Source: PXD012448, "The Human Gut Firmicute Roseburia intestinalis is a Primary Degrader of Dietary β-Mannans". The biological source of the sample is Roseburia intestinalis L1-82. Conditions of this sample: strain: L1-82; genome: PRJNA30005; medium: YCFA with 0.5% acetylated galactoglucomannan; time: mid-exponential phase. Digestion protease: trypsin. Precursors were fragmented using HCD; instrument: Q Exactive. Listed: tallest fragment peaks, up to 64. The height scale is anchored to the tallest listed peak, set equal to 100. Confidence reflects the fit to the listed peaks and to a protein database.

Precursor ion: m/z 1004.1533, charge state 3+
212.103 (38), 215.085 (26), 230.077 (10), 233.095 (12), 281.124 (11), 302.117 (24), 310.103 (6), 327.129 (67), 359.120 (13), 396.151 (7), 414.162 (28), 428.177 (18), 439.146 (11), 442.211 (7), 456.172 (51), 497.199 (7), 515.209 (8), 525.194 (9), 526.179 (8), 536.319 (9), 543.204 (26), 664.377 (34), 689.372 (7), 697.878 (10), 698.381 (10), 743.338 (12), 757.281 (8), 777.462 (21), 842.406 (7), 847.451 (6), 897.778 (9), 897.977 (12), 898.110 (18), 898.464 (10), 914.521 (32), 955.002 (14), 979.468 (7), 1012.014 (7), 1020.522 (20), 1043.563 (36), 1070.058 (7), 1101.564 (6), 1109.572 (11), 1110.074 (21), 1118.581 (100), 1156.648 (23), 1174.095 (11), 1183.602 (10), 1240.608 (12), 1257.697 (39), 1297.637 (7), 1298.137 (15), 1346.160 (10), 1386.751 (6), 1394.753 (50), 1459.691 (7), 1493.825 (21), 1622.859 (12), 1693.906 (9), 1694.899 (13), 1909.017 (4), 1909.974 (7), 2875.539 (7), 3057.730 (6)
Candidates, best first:
1. MTSPNDEPVMNTAEVHTIEHLGATFLR (confidence 0.99)
Modifications: none; Calculated monoisotopic mass: 3009.4324 Da; Matched intensity: 82%; Protein: S-ribosylhomocysteine lyase (luxS, C7GD57); Protein positions: 38-64; Taxon: Roseburia intestinalis
Labelled peaks: 1118.581 is y20++; 327.129 is internal-PND; 456.172 is internal-PNDE; 1394.753 is y12; 1257.697 is y11; 212.103 is internal-PN; 1043.563 is y9; 664.377 is y6; 914.521 is y8; 414.162 is internal-SPND; 215.085 is b2-H2O; 302.117 is b3-H2O; 1156.648 is y10; 1110.074 is y20-NH3++; 777.462 is y7; 1493.825 is y13; 1020.522 is y18++; 898.110 is y24+++ isotope; 1298.137 is y23++ isotope; 955.002 is y17++; 359.120 is internal-NDE; 1694.899 is y15 isotope; 233.095 is b2; 1240.608 is y22++; 1622.859 is y14; 897.977 is y16++; 1174.095 is y21-H2O++; 1109.572 is y20-H2O++; 697.878 is y12++; 698.381 is y12++ isotope; 1346.160 is y24++; 230.077 is internal-ND; 536.319 is y4; 897.778 is y24+++; 1693.906 is y15; 757.281 is b7-H2O; 1297.637 is y23++; 1012.014 is y18-NH3++; 689.372 is y12-NH3++; 1070.058 is y19++; 442.211 is internal-PVMN; 847.451 is y15++